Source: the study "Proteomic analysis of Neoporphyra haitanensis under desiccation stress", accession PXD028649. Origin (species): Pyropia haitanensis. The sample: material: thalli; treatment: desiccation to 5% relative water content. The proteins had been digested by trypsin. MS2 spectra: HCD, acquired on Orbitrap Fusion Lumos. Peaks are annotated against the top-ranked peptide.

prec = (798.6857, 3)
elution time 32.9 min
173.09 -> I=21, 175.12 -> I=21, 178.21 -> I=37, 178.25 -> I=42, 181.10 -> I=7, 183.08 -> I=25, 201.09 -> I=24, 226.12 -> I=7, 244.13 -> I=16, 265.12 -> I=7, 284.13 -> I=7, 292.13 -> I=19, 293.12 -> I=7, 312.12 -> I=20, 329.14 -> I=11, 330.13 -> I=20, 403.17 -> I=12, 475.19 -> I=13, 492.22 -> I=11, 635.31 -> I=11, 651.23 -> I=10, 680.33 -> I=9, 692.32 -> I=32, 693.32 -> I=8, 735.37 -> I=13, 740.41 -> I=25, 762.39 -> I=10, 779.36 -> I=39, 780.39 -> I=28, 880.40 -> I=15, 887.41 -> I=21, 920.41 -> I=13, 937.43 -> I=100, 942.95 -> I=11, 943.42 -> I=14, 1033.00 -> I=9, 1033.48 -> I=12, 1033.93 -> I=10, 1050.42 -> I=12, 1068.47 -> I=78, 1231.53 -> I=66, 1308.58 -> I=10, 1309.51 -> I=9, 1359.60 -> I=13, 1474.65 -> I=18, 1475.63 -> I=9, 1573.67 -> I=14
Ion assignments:
m/z 173.09: a(2)
m/z 175.12: y(1)
m/z 183.08: b(2)-H2O
m/z 201.09: b(2)
m/z 244.13: internal-DK
m/z 292.13: internal-YQ
m/z 312.12: b(3)-H2O
m/z 330.13: b(3)
m/z 475.19: b(4)-H2O
m/z 635.31: y(5)
m/z 692.32: y(6)
m/z 779.36: y(7)
m/z 880.40: y(8)
m/z 887.41: y(16)^2
m/z 920.41: b(8)
m/z 937.43: y(9)
m/z 1068.47: y(10)
m/z 1231.53: y(11)
m/z 1308.58: b(11)-H2O
m/z 1359.60: y(12)
m/z 1474.65: y(13)
Candidates, best first: {"EAEYQAEVDKYMGTSGTETER": "99%"}
PTMs: none | Chemical formula: C99H152N26O41S | Theoretical neutral mass: 2393.0329 Da | Error: +1.0 ppm | Intensity explained: 63% | Cleavages seen: 13 of 20 | Protein match: Uncharacterized protein (I4F81_001501, A0ACC3BLW1) | Residues: 54-74 | Precursor neutral mass: 2393.035 Da